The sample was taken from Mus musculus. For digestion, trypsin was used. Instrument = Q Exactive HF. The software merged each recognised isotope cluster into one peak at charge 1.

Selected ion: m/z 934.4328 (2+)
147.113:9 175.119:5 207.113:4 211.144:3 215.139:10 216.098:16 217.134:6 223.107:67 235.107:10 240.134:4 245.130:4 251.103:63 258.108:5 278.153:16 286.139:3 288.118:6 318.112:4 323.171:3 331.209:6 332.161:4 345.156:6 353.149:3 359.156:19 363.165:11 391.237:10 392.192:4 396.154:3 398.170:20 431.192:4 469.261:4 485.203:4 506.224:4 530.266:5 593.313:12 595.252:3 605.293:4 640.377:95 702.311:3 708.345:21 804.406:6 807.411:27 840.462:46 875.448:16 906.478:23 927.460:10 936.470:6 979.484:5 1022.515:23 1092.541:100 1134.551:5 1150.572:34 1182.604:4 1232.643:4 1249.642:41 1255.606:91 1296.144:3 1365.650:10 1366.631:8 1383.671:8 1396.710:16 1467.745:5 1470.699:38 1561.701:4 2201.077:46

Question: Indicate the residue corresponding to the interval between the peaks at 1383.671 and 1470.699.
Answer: A gap of 87.028 fits serine (S), residue mass 87.032.

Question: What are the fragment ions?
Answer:
147.113	y1
207.113	int FS-CO
216.098	int SQ
223.107	a2
235.107	int FS
245.130	int IM
251.103	b2
278.153	y2
286.139	int GEV
318.112	int VDC
345.156	int FSQ-H2O
363.165	int FSQ
391.237	y3
398.170	b3
431.192	int DCVI
485.203	b4
593.313	y5
595.252	b5-H2O
708.345	y6
807.411	y7
906.478	y8
1092.541	y10
1255.606	y11
1365.650	y12-H2O
1366.631	y12-NH3
1383.671	y12
1470.699	y13

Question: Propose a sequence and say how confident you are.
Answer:
- SYFSQYGEVVDCVIMK	0.99

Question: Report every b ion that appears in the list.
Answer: b2, b3 and b4.